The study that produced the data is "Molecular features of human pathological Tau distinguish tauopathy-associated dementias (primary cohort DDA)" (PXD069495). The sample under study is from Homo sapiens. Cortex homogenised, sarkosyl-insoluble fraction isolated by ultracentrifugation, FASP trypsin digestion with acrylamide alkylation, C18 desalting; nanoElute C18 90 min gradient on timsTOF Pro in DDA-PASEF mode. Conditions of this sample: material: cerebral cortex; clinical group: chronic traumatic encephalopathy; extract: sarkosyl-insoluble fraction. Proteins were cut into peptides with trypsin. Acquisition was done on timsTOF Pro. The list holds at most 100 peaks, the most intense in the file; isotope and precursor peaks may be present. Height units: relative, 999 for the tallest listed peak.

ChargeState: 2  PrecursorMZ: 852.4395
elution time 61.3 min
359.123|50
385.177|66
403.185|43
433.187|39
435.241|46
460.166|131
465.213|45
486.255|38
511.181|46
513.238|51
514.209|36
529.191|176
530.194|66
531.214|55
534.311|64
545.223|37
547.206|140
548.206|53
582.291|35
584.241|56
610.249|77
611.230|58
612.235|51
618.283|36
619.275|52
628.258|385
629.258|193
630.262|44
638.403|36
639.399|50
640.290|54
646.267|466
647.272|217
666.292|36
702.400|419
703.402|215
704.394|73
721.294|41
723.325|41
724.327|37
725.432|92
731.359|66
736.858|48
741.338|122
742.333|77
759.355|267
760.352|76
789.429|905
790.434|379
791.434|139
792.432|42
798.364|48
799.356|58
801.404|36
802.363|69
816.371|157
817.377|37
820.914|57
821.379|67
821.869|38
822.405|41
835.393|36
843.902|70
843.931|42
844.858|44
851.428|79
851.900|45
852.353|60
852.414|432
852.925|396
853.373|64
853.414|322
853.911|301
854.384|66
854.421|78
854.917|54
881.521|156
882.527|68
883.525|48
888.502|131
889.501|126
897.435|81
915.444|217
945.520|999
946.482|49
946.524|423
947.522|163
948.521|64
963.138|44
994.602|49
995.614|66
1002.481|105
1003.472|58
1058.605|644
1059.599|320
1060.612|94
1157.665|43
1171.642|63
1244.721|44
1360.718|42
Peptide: TDQDSVIGVSPAVM[Oxidation]IR - 99%
Elemental formula: C71H122N20O26S | Mass error: +5.0 ppm | Share of listed intensity explained: 69% | Order not shown by the fragments: T1-D4, P11-A12, M14-R16
Assigned peaks: 359.123 is int(DQD), 435.241 is y3, 460.166 is b4, 529.191 is b5-18, 530.194 is b5-18 isotope, 534.311 is y4, 547.206 is b5, 548.206 is b5 isotope, 628.258 is b6-18, 629.258 is b6-18 isotope, 630.262 is b6-18 2nd isotope, 638.403 is y6-64, 646.267 is b6, 647.272 is b6 isotope, 702.400 is y6, 703.402 is y6 isotope, 725.432 is y7-64, 731.359 is a7, 741.338 is b7-18, 759.355 is b7, 760.352 is b7 isotope, 789.429 is y7, 790.434 is y7 isotope, 791.434 is y7 2nd isotope, 792.432 is y7 3rd isotope, 798.364 is b8-18, 799.356 is b8-17, 816.371 is b8, 817.377 is b8 isotope, 843.931 is prec-17^2+, 881.521 is y9-64, 882.527 is y9-64 isotope, 883.525 is y9-64 2nd isotope, 888.502 is y8, 889.501 is y8 isotope, 897.435 is b9-18, 915.444 is b9, 945.520 is y9, 946.524 is y9 isotope, 947.522 is y9 2nd isotope, 948.521 is y9 3rd isotope, 994.602 is y10-64, 1002.481 is b10, 1058.605 is y10, 1059.599 is y10 isotope, 1157.665 is y11, 1244.721 is y12